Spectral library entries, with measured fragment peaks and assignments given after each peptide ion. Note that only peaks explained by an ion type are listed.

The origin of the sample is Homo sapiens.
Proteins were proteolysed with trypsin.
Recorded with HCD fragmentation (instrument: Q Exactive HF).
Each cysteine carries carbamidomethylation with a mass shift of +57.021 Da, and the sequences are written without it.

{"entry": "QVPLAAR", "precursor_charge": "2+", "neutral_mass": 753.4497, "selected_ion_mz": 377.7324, "ions": [[158.092, 2, "y1-17"], [175.119, 12, "y1"], [183.149, 11, "internal PL-28"], [200.139, 40, "a2"], [210.124, 10, "b2-18"], [211.108, 4, "b2-17"], [211.144, 6, "internal PL"], [228.135, 5, "b2"], [229.130, 1, "y2-17"], [246.156, 3, "y2"], [264.169, 27, "y5^2"], [282.181, 4, "internal PLA"], [300.167, 3, "y3-17"], [308.160, 1, "b3-17"], [317.193, 17, "y3"], [353.217, 2, "internal PLAA"], [368.727, 2, "p-18^2"], [430.277, 16, "y4"], [510.303, 4, "y5-17"], [527.330, 100, "y5"]]}
P(correct): 99%

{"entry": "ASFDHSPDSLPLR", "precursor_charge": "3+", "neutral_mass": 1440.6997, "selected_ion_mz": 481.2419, "ions": [[120.081, 100, "immonium F"], [131.081, 16, "a2"], [158.092, 3, "y1-17"], [159.076, 14, "b2"], [175.119, 36, "y1"], [193.132, 6, "y3^2"], [288.203, 14, "y2"], [340.125, 4, "internal DHS"], [368.230, 9, "y3-17"], [385.256, 64, "y3"], [400.162, 6, "internal FDH"], [487.193, 9, "internal SFDH"], [498.338, 4, "y4"], [502.271, 7, "y9-18^2"], [511.275, 4, "y9^2"], [558.231, 3, "b5"], [585.372, 19, "y5"], [633.317, 5, "y11-18^2"], [645.262, 8, "b6"], [676.834, 3, "y12-18^2"], [677.333, 3, "y12-18^2+i"], [685.838, 6, "y12^2"], [686.340, 6, "y12^2+i"], [700.396, 4, "y6"], [797.454, 32, "y7"], [884.481, 16, "y8"], [926.357, 8, "b9-18"], [944.372, 5, "b9"]]}
P(correct): 99%